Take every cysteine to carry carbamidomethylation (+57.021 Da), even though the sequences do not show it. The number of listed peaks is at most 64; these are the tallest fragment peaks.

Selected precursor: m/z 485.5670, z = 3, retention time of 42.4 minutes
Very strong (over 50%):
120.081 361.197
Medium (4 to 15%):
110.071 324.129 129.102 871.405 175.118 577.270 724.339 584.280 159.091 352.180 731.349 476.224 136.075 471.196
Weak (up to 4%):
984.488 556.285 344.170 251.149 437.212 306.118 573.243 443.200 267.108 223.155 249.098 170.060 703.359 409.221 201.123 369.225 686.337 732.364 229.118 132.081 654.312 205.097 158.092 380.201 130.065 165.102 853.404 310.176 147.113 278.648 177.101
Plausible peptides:
1) FGEHLFFTDWR | 99%
Molecular formula: C71H91N17O17
Explained intensity: 86%
Bond coverage: 9 of 10
Species: Homo sapiens
Neutral mass: 1453.679 Da
Ions assigned: 110.071 imm(H), 120.081 imm(F), 158.092 y1-NH3, 159.091 imm(W), 175.118 y1, 177.101 a2, 205.097 b2, 223.155 internal HL-CO, 249.098 internal EH-H2O, 251.149 internal HL, 267.108 internal EH, 306.118 internal GEH-H2O, 324.129 internal GEH, 344.170 y2-NH3, 361.197 y2, 437.212 internal GEHL, 443.200 a4, 471.196 b4, 476.224 y3, 556.285 a5, 577.270 y4, 584.280 b5, 654.312 y10²⁺, 703.359 a6, 724.339 y5, 731.349 b6, 853.404 y6-H2O, 871.405 y6, 984.488 y7

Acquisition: The sample material stems from Homo sapiens. Sample conditions: material: urine; clinical group: healthy; extract: protein fraction (ultrafiltration retentate, digested); fraction: fraction 7-9; method: LC-MS/MS, Q Exactive. Tandem mass spectra were obtained by HCD.